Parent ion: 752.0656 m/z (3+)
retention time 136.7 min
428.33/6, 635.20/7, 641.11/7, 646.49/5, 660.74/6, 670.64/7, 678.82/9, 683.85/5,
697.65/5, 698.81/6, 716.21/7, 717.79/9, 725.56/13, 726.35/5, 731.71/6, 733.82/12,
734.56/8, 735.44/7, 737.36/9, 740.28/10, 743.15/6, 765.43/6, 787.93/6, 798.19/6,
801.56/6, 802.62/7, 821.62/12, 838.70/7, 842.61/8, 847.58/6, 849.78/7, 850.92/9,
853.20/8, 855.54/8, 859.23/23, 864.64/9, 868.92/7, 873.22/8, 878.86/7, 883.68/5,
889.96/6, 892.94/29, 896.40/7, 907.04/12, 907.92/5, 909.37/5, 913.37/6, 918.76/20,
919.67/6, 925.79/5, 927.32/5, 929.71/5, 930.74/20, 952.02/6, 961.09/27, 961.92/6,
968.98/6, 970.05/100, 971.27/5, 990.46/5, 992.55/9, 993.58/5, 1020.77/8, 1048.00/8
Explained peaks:
* 683.85 = y14++
* 855.54 = y9
* 892.94 = b17++
* 961.09 = y19-H2O++
* 970.05 = y19++
Potential peptides:
* DSIPYALQGIDILGQAQTGTGK[+8.0142] (long shot)
Measured neutral mass: 2253.175 Da

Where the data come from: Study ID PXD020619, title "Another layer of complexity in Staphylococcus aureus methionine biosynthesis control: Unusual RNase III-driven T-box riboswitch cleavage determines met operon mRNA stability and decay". The sample under study is from Staphylococcus aureus subsp. aureus str. Newman. Digestion: trypsin. Acquired with CID fragmentation. MS2 resolution: low (0.5 m/z tolerance).